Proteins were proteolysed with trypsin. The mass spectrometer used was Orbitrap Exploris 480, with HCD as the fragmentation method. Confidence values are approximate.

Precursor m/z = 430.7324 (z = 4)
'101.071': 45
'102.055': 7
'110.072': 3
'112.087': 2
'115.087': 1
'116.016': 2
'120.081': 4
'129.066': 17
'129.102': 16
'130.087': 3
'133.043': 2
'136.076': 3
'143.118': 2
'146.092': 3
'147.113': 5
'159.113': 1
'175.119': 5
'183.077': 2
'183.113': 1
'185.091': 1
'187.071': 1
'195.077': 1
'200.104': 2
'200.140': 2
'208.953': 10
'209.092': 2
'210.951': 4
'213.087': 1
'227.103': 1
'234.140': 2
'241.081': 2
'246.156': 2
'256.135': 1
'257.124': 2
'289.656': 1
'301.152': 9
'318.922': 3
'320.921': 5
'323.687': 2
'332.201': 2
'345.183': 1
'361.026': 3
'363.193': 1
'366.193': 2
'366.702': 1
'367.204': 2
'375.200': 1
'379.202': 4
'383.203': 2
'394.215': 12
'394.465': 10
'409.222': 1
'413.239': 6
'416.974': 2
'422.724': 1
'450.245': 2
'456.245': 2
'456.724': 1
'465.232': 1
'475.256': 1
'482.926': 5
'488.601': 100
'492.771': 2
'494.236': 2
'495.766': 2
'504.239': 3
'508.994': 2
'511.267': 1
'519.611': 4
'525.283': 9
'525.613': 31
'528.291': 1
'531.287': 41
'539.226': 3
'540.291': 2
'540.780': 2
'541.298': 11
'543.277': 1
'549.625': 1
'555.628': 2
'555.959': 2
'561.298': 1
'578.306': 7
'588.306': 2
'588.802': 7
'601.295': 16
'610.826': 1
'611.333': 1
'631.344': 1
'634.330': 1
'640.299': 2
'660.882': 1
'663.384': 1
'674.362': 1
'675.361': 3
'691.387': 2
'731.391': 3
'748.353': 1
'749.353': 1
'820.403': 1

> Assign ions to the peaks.
175.119 (y(1) +R), 409.222 (y(3) +SF), 634.330 (y(5) +PQ), 731.391 (y(6) +P), 366.193 (y(6)^2+), 492.771 (y(8)^2+ +PR), 541.298 (y(9)^2+ +P), 413.239 (y(10)^3+ +R), 456.245 (y(11)^3+ +E), 488.601 (y(12)^3+ +P), 366.702 (y(12)^4+), 531.287 (y(13)^3+ +Q), 129.066 (b(2) +GA), 257.124 (b(3) +Q), 610.826 (y(10)-17^2+), 675.361 (y(11)-17^2+), 101.071 (a(2)), 200.104 (AQ internal), 209.092 (PE-18 internal), 227.103 (PE internal), 383.203 (PER internal), 511.267 (QPER internal), 102.055 (imm. E), 112.087 (imm. R-17), 120.081 (imm. F)

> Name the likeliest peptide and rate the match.
#1 GAQPERPPRPPQSFR, confident